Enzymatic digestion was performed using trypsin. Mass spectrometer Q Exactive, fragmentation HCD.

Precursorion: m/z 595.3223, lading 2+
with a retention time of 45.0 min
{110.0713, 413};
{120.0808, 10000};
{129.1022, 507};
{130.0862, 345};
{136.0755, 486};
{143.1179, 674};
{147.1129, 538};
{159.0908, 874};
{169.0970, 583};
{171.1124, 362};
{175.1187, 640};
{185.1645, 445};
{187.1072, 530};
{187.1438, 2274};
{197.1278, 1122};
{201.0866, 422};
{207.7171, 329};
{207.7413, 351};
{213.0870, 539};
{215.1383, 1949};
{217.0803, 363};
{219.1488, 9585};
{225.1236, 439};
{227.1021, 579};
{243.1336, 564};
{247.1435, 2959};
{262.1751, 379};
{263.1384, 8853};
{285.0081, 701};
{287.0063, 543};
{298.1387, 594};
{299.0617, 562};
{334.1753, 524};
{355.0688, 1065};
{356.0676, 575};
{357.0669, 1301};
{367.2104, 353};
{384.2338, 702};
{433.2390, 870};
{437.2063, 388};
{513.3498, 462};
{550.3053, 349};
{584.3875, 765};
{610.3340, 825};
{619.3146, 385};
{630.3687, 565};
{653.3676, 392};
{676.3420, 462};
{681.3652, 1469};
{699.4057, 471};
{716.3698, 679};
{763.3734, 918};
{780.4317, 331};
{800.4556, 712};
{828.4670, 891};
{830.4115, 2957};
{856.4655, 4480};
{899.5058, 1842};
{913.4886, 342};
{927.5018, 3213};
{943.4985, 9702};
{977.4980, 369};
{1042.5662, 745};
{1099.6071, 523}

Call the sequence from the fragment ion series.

The uncharged mass of the precursor at m/z 595.3223 (2+) is 1188.630 Da.

y ladder (C-terminus first), start = water + proton (19.018):
y2 263.1384: +244.1206 = a gap that may be F + P, or L/I + M (this step gives no order)
y3 334.1753: +71.0369 = A
y ion 716.3698: +382.1945 = residues not identified by this step
y ion 830.4115: +114.0417 = N
y ion 943.4985: +113.0870 = L/I
y ion 1042.5662: +99.0677 = V
Step from the last y ion to MH+: 147.07 = F

b ladder from the N-terminus, baseline proton = 1.007:
b2 247.1435: +246.1362 = a gap that may be F + V (this step gives no order)
b ion 630.3687: +383.2252 = residues not identified by this step
b ion 856.4655: +226.0968 = a gap that may be E + P (this step gives no order)
b ion 927.5018: +71.0363 = A
Last b ion to MH+ minus water: 244.12 = a gap that may be F + P, or L/I + M (this step gives no order)

Joining the ladders at b 630.3687 and y 716.3698: 156.09 = R

These singly charged ions give only part of the sequence: FVLNR[gap 226.0968]A[gap 244.1206]. Any L could be I.

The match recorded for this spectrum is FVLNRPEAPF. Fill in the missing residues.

PE weighs 226.095, for the gap of 226.0968.
PF weighs 244.121, for the gap of 244.1206.
Total: 1188.629 Da calculated, 1188.630 Da from the precursor.

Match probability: 0.99
Identified fragments: 120.0808 (immonium F) | 169.0970 (internal-AP) | 201.0866 (internal-EA) | 219.1488 (a2) | 227.1021 (internal-PE) | 247.1435 (b2) | 263.1384 (y2) | 298.1387 (internal-PEA) | 334.1753 (y3) | 384.2338 (internal-LNR) | 630.3687 (b5) | 716.3698 (y6) | 828.4670 (a7) | 830.4115 (y7) | 856.4655 (b7) | 899.5058 (a8) | 927.5018 (b8) | 943.4985 (y8) | 1042.5662 (y9)